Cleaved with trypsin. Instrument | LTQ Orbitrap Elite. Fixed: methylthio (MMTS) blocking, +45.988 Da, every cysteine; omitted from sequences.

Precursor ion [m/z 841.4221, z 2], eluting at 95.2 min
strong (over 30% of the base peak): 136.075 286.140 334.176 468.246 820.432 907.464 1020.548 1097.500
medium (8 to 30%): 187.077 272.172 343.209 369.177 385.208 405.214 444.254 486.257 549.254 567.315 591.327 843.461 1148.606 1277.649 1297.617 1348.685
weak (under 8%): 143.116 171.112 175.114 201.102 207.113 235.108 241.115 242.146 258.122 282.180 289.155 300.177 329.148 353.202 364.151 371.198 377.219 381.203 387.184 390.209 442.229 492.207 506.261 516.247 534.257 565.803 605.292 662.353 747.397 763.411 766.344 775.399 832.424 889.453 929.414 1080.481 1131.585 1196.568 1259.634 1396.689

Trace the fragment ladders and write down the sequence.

The 2+ precursor at m/z 841.4221 corresponds to a neutral mass of 1680.830 Da.

y series from the C-terminal end, starting value H2O + H+ (19.018):
y2 272.172: +253.154 = possibly P + R
y3 343.209: +71.037 = A
y4 444.254: +101.045 = T
y5 591.327: +147.073 = F
y7 763.411: +172.084 = possibly A + T
y8 820.432: +57.021 = G
y9 907.464: +87.032 = S
y10 1020.548: +113.084 = L/I
y11 1148.606: +128.058 = Q
y12 1277.649: +129.043 = E
y13 1348.685: +71.036 = A
Last y ion to whole peptide (MH+): 333.15 = possibly F + W

b ladder from the N-terminus, baseline proton = 1.007:
b2 171.112: +170.105 = possibly A + V, or G + L/I
b3 334.176: +163.064 = Y
b4 405.214: +71.038 = A
b5 534.257: +129.043 = E
b7 775.399: +241.142 = possibly L/I + Q

These steps get as far as (170.105 Da)YAEQLSG(172.084 Da)FTA(253.154 Da), leaving the gaps open. L is written for L/I.

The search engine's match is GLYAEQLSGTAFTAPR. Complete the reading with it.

170.105 = GL (calculated 170.106)
172.084 = TA (calculated 172.085)
253.154 = PR (calculated 253.154)
Calculated mass 1680.847 Da; observed 1680.830 Da.

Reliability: high, 90%
Interpreted peaks: 136.075: imm. Y | 143.116: a2 | 171.112: b2 | 207.113: int(YA-CO) | 235.108: int(YA) | 272.172: y2 | 329.148: int(AEQ) | 334.176: b3 | 343.209: y3 | 364.151: int(YAE) | 377.219: a4 | 405.214: b4 | 442.229: int(AEQL) | 444.254: y4 | 492.207: int(YAEQ) | 506.261: a5 | 516.247: b5-H2O | 534.257: b5 | 565.803: y11-H2O²⁺ | 591.327: y5 | 763.411: y7 | 775.399: b7 | 820.432: y8 | 832.424: parent-H2O²⁺ | 889.453: y9-H2O | 907.464: y9 | 1020.548: y10 | 1131.585: y11-NH3 | 1148.606: y11 | 1259.634: y12-H2O | 1277.649: y12 | 1348.685: y13